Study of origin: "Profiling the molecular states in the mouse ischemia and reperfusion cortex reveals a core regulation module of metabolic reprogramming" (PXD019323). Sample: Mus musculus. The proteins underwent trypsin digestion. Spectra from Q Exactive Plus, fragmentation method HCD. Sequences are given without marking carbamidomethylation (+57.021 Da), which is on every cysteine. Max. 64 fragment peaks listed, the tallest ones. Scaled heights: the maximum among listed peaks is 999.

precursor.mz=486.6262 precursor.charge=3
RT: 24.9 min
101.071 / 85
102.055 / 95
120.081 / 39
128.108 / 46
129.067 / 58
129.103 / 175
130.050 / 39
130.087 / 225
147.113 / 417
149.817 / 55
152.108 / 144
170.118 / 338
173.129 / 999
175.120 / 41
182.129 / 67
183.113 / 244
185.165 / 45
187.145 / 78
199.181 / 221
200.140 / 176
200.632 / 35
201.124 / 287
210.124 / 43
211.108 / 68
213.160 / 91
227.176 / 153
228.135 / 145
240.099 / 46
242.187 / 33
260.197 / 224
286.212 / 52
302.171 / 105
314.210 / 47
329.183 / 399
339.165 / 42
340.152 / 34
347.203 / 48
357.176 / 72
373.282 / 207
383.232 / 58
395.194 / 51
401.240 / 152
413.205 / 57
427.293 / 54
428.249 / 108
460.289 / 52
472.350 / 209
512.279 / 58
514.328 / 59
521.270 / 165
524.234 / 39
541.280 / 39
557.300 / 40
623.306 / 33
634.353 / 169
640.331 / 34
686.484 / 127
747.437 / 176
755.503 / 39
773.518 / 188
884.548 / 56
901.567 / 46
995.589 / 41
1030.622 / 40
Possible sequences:
1. TVQVEQSK(+86.04)VLIK | 90%
Bonds covered: 10 of 11 | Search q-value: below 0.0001 | Protein match: Septin-7 (Septin7, O55131) | Taxon: Mus musculus
Fragment annotation:
immonium Q 101.071
immonium E 102.055
y1-18 129.103
y1-17 130.087
y1 147.113
a2 173.129
b2-18 183.113
int(VL-28) 185.165
y3(2+) 187.145
int(LI-28) 199.181
int(VQ-28) 200.140
b2 201.124
int(VL) 213.160
int(LI) 227.176
int(VQ) 228.135
y2-18 242.187
y2 260.197
int(K(+86.04)V-28) 286.212
int(SK(+86.04)) 302.171
int(K(+86.04)V) 314.210
b3 329.183
int(QVE-18) 339.165
int(QVE) 357.176
y3 373.282
int(SK(+86.04)V-18) 383.232
int(SK(+86.04)V) 401.240
int(K(+86.04)VL) 427.293
b4 428.249
y4 472.350
int(SK(+86.04)VL) 514.328
b5 557.300
y5 686.484
y6-18 755.503
y6 773.518
y7-17 884.548
y7 901.567
y8 1030.622